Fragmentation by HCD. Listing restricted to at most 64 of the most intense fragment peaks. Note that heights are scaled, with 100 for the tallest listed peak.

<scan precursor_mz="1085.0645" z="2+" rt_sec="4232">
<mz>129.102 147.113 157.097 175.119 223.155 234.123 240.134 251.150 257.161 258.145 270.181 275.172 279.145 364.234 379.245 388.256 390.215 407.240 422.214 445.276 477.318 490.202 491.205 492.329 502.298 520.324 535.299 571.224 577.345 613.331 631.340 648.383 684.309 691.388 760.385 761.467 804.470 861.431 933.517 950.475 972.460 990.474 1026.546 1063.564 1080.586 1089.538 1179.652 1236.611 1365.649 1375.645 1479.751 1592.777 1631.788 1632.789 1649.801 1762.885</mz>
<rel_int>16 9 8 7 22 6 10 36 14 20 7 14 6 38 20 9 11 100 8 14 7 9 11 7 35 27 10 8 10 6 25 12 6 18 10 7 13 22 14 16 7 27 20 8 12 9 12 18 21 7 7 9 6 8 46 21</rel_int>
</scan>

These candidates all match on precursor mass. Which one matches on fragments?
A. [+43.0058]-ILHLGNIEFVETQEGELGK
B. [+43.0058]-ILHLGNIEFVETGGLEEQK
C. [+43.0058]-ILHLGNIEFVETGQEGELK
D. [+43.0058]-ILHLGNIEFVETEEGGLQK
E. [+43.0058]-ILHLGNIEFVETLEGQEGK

(D)

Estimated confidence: 0.99
Fragment ions: 129.102 [a1] | 147.113 [y1] | 157.097 [b1] | 223.155 [LH-28 internal] | 251.150 [LH internal] | 257.161 [y2-18] | 258.145 [y2-17] | 270.181 [b2] | 275.172 [y2] | 364.234 [LHL internal] | 379.245 [a3] | 388.256 [y3] | 407.240 [b3] | 422.214 [HLGN internal] | 445.276 [y4] | 492.329 [a4] | 502.298 [y5] | 520.324 [b4] | 577.345 [b5] | 613.331 [y6-18] | 631.340 [y6] | 691.388 [b6] | 760.385 [y7] | 804.470 [b7] | 861.431 [y8] | 933.517 [b8] | 950.475 [y17^2] | 972.460 [y9-18] | 990.474 [y9] | 1063.564 [b9-17] | 1080.586 [b9] | 1089.538 [y10] | 1179.652 [b10] | 1236.611 [y11] | 1365.649 [y12] | 1592.777 [y14] | 1631.788 [y15-18] | 1632.789 [y15-17] | 1649.801 [y15] | 1762.885 [y16]